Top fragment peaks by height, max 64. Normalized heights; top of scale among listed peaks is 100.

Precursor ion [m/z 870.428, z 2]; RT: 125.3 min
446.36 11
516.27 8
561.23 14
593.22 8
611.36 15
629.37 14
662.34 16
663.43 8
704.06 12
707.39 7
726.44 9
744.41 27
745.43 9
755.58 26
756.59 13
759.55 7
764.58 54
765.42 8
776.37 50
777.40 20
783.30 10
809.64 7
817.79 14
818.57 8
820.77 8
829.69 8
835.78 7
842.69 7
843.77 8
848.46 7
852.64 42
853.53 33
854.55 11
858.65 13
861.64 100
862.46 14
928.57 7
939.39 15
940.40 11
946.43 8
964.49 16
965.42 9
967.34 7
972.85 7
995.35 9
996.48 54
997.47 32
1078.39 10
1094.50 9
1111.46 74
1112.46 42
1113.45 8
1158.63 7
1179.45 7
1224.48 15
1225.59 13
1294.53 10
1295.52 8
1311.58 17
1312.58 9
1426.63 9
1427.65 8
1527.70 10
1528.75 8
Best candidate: VLTDSLDGYNTDWLK
Conf.: 99%
Alternatives: none
Bonds covered: 12 of 14
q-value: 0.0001
Measured neutral mass: 1738.841 Da
Order taken from the database: W13-K15
Assignments:
ion	m/z
precursor-H2O++	861.64
y9	1111.46
y8	996.48
y13++	764.58
y6	776.37
y9 iso1	1112.46
y8 iso1	997.47
b7	744.41
y6 iso1	777.40
y11	1311.58
b9	964.49
y5	662.34
b6-H2O	611.36
y10	1224.48
y7	939.39
b6	629.37
y4	561.23
y10 iso1	1225.59
y3	446.36
y7 iso1	940.40
y13	1527.70
b8-H2O	783.30
b10	1078.39
b12	1294.53
y11 iso1	1312.58
y12	1426.63
y9-NH3	1094.50
b9 iso1	965.42
b7-H2O	726.44
b7 iso1	745.43
y14++	820.77
y12 iso1	1427.65
b9-H2O	946.43
y5 iso1	663.43
b12 iso1	1295.52
b5	516.27
y13 iso1	1528.75
b11	1179.45

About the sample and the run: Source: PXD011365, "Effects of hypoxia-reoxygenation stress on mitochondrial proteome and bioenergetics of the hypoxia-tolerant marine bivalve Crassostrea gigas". Source species: Magallana gigas. Sample details: material: gill mitochondria; extract: phosphoprotein-enriched mitochondrial proteins. Cleaved with trypsin. Fragmentation | CID. Fragments were measured at unit resolution, so match them within 0.5 m/z.